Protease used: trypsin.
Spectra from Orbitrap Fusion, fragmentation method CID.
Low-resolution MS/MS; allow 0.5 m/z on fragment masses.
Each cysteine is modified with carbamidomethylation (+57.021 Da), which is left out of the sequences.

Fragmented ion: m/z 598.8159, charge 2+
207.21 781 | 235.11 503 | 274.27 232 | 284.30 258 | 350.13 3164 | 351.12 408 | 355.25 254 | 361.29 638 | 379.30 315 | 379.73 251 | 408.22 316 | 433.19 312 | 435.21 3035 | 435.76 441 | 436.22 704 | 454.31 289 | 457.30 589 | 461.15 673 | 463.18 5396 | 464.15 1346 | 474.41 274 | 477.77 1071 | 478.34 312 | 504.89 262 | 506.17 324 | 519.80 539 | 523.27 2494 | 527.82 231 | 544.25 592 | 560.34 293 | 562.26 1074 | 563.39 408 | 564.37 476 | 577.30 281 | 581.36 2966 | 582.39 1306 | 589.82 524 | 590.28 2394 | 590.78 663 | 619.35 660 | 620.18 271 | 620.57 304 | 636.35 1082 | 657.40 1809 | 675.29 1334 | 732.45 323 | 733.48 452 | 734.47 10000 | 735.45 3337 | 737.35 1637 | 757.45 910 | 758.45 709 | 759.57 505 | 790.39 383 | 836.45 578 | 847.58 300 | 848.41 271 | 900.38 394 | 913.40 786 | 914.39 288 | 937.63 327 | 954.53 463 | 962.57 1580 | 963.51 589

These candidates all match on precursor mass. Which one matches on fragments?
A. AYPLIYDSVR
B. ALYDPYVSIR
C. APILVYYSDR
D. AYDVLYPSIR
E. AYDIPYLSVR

Answer: E

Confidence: very strong, 99%
Ion assignments:
| m/z | ion |
|---|---|
| 207.21 | a2 |
| 235.11 | b2 |
| 274.27 | y2 |
| 350.13 | b3 |
| 351.12 | b3 M+1 |
| 361.29 | y3 |
| 435.21 | a4 |
| 457.30 | y4-NH3 |
| 463.18 | b4 |
| 464.15 | b4 M+1 |
| 474.41 | y4 |
| 560.34 | b5 |
| 619.35 | y5-H2O |
| 620.18 | y5-H2O M+1 |
| 734.47 | y6 |
| 735.45 | y6 M+1 |
| 836.45 | b7 |
| 847.58 | y7 |
| 962.57 | y8 |
| 963.51 | y8 M+1 |